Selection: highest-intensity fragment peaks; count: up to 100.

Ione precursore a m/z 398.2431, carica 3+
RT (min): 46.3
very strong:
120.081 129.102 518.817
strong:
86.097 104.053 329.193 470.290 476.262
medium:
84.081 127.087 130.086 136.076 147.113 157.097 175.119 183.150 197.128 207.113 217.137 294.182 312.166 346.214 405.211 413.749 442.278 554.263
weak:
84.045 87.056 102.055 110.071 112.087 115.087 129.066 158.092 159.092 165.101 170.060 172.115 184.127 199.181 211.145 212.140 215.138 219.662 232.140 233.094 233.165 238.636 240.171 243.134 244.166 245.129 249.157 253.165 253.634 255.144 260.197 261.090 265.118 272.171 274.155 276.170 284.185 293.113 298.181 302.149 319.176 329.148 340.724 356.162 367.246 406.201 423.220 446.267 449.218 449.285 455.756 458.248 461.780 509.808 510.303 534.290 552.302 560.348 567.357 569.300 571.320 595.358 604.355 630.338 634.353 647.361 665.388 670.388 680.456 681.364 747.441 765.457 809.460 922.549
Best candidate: GVPLRVELGPR
Match probability: 0.99
Not ruled out: none in contention
Mods: none; Chemical formula: C53H93N17O14; Calculated monoisotopic mass: 1191.7088 Da; Share of listed intensity explained: 50%; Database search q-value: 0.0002; From protein: proline--tRNA ligase (DPMN_099582, A0A9D4LEA6); Protein positions: 39-49
Assigned peaks: 175.119 is y1 +R, 272.171 is y2 +P, 329.193 is y3 +G, 165.101 is y3++, 442.278 is y4 +L, 571.320 is y5 +E, 670.388 is y6 +V, 413.749 is y7++ +R, 470.290 is y8++ +L, 518.817 is y9++ +P, 346.214 is y9+++, 157.097 is b2 +GV, 509.808 is b10++, 158.092 is y1-NH3, 255.144 is y2-NH3, 312.166 is y3-NH3, 809.460 is y7-NH3, 922.549 is y8-NH3, 461.780 is y8-NH3++, 510.303 is y9-NH3++, 253.165 is b5-H2O++, 129.102 is a2, 183.150 is internal-PL-CO, 197.128 is internal-VP, 211.145 is internal-PL, 215.138 is internal-EL-CO, 243.134 is internal-EL, 367.246 is internal-PLR, 595.358 is internal-PLRVE, 84.045 is imm. E-H2O, 86.097 is imm. L/I, 102.055 is imm. E, 112.087 is imm. R-NH3

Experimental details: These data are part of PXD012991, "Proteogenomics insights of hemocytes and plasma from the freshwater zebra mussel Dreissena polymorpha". The sample was obtained from Dreissena polymorpha. Cleavage enzyme: trypsin. Recorded on Q Exactive.